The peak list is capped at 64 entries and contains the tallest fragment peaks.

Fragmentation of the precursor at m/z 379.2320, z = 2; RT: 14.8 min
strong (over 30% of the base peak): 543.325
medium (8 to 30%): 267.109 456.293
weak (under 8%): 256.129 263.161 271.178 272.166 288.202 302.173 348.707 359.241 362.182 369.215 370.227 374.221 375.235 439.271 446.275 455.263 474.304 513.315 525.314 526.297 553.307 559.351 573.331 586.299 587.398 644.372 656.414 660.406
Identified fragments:
* 256.13 = internal-SPA
* 263.16 = y5-H2O^2
* 271.18 = y2-NH3
* 272.17 = y5^2
* 288.20 = y2
* 302.17 = b3
* 359.24 = y3
* 369.22 = internal-ISPA
* 370.23 = p-H2O^2
* 439.27 = y4-NH3
* 456.29 = y4
* 525.31 = y5-H2O
* 526.30 = y5-NH3
* 543.33 = y5
* 656.41 = y6
Leading candidate: TISPALR (prob. 0.95)
Mods: none
Chemical formula: C33H60N10O10
Theoretical neutral mass: 756.4494 Da
Bonds covered: 5 of 6
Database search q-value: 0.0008
Taxon: Myxococcus xanthus
Residues whose order the peaks leave open: L6-R7

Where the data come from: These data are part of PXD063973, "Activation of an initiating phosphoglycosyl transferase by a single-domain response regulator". This one is from Myxococcus xanthus DK 1622. Experimental condition: strain: DK1622 background; material: cells. Peptides were produced with trypsin as the protease. MS instrument: Orbitrap Exploris 480 | fragmentation: HCD.